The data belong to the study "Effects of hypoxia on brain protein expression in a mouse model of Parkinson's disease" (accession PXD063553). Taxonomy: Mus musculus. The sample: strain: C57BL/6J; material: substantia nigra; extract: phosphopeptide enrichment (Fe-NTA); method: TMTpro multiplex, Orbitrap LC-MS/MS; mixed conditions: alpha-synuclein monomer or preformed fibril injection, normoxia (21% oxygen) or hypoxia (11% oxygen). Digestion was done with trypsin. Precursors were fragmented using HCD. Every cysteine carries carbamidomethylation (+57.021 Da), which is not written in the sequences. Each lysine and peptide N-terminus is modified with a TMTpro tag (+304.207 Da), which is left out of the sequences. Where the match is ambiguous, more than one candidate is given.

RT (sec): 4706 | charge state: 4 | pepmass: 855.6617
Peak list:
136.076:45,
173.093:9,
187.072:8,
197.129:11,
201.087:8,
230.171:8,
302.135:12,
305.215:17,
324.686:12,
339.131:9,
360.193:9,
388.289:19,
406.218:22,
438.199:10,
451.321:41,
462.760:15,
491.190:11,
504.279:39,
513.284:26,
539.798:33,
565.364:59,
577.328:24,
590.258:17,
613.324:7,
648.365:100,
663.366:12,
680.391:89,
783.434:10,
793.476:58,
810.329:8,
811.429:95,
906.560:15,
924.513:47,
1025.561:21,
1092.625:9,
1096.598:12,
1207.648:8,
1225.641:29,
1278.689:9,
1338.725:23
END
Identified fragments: [(451.321, "y1+ +K"), (565.364, "y2+ +N"), (680.391, "y3+ +D"), (793.476, "y4+ +L"), (906.560, "y5+ +I"), (1092.625, "y7+ +GE"), (1207.648, "y8+ +D"), (1278.689, "y9+ +A"), (577.328, "b3+ +TGN"), (648.365, "b4+ +A"), (811.429, "b5+ +Y"), (924.513, "b6+ +L"), (1025.561, "b7+ +T"), (1096.598, "b8+ +A"), (1225.641, "b9+ +E"), (1338.725, "b10+ +L"), (663.366, "y3-NH3+"), (783.434, "a5+"), (173.093, "int. TA"), (187.072, "int. AD"), (201.087, "int. AE"), (302.135, "int. TAE"), (136.076, "imm Y"), (305.215, "tag ion")]
Top candidate: TGNAYLTAELST[Phospho]PDGS[Phospho]VADGEILDNK (confidence 45%) or TGNAYLTAELS[Phospho]T[Phospho]PDGSVADGEILDNK (confidence 35%) or TGNAYLTAELS[Phospho]TPDGS[Phospho]VADGEILDNK (confidence 20%)
These differ only in where the modification sits.